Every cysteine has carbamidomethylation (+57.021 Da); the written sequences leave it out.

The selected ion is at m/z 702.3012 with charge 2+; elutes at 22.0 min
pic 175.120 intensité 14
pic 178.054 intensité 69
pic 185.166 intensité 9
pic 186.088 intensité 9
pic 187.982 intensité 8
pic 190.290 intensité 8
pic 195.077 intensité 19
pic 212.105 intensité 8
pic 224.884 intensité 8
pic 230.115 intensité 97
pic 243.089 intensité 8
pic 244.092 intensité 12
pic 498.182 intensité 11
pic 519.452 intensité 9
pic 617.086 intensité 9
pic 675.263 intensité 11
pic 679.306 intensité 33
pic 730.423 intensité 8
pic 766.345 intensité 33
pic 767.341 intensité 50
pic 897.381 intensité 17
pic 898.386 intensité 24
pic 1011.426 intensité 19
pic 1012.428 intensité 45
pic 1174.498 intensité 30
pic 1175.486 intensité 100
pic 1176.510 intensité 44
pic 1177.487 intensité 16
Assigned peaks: {"230.115": "b2+", "766.345": "y6+", "679.306": "y5+", "1174.498": "y9+", "1011.426": "y8+", "897.381": "y7+", "175.120": "y1+", "212.105": "b2-H2O+"}
First choice: TQYNMSPDEYR, 99%
PTMs: none | Monoisotopic mass: 1402.5823 Da | Intensity explained: 35% | Taxon: Methylocapsa palsarum | Precursor neutral mass: 1402.588 Da | Order not shown by the fragments: T1-Q2, P7-Y10

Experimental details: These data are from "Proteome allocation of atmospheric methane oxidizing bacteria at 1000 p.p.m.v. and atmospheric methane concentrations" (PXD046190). Species listed for the study: Methylocystis rosea SV97 and Methylocapsa palsarum. Experimental condition: strain: MG08; material: cells from filter culture. Digestion was done with trypsin. Instrument and fragmentation method: Orbitrap Exploris 480, HCD.